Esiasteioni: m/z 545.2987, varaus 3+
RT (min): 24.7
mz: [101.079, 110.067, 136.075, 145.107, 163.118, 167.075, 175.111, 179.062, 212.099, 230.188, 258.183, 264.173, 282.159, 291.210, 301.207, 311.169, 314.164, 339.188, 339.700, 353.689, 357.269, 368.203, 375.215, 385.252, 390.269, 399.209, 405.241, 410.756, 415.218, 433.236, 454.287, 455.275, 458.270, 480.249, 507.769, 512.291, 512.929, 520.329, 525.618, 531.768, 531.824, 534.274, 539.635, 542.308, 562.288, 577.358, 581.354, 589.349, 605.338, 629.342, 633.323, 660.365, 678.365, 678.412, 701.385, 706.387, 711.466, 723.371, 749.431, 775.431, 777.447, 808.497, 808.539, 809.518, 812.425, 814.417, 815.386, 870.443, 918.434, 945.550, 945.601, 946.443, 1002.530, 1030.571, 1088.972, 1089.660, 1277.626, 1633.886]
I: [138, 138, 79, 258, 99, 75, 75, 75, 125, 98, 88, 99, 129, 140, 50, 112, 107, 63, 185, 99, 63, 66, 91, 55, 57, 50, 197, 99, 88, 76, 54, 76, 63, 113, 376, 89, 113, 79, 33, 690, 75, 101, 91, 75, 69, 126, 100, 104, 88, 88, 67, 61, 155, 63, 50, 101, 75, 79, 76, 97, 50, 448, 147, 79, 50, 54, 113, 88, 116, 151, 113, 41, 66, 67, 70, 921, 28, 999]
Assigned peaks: 291.210 -> y1 +K[iTRAQ4plex], 542.308 -> y3 +HN, 629.342 -> y4 +S, 814.417 -> y6 +NA, 1277.626 -> y11, 520.329 -> b3 +[iTRAQ4plex]-LVY, 749.431 -> b6 +SAA, 399.209 -> y6-NH3^2+, 589.349 -> b4-H2O, 660.365 -> b5-H2O, 539.635 -> parent-NH3^3+, 136.075 -> Y immonium, 145.107 -> intact tag
Proposed peptide: [iTRAQ4plex]-LVYSAAANASHNK[iTRAQ4plex] 90%
Modifications: an iTRAQ 4-plex tag on the N-terminus and an iTRAQ 4-plex tag on K13
Formula: C66[13C]6H116N20[15N]2O21
Calculated mass: 1632.8827 Da
Intensity explained: 12%
Protein match: Large ribosomal subunit protein uL22c (rpl22, P56795)

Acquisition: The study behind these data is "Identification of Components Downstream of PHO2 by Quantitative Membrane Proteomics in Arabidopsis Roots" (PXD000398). This one is from Arabidopsis thaliana. The enzyme used for digestion was trypsin. Acquired on TripleTOF 5600.